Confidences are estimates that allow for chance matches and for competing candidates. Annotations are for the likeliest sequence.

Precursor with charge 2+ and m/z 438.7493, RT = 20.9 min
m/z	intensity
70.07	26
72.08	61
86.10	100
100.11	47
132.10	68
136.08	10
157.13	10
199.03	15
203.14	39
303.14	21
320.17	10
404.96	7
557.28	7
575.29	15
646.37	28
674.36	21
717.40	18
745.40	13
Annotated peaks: 132.10 [y1] | 203.14 [y2] | 320.17 [b2] | 575.29 [b5] | 674.36 [b6] | 745.40 [b7] | 303.14 [b2-NH3] | 557.28 [b5-H2O] | 646.37 [a6] | 717.40 [a7] | 70.07 [immonium P] | 72.08 [immonium V] | 86.10 [immonium L/I] | 136.08 [immonium Y]
Sequence: YRPGTVAL (99%)
Calculated monoisotopic mass: 875.4865 Da; Explained intensity: 85%; Cleavages seen: 4 of 7; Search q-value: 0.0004; Measured neutral mass: 875.484 Da; Residues whose order the peaks leave open: Y1-R2, P3-T5

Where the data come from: The sample analysed here came from Homo sapiens. Quantitative label-free proteomics of neutrophil extracellular trap (NET) proteins released by ultra-pure neutrophils stimulated with PMA (NOX2-dependent) or the calcium ionophore A23187 (NOX2-independent) for 4 h. These runs hold NETs from three healthy donors, each stimulated with both agonists; the wider study also compares rheumatoid arthritis and lupus neutrophils. Conditions of this sample: material: neutrophil extracellular trap proteins (nuclease-released); treatment: PMA (phorbol 12-myristate 13-acetate); dose: 50 nM; time: 4 h stimulation; medium: RPMI 1640 with 2% human AB serum. Protease used: trypsin. Measurements were performed with Q Exactive as the instrument.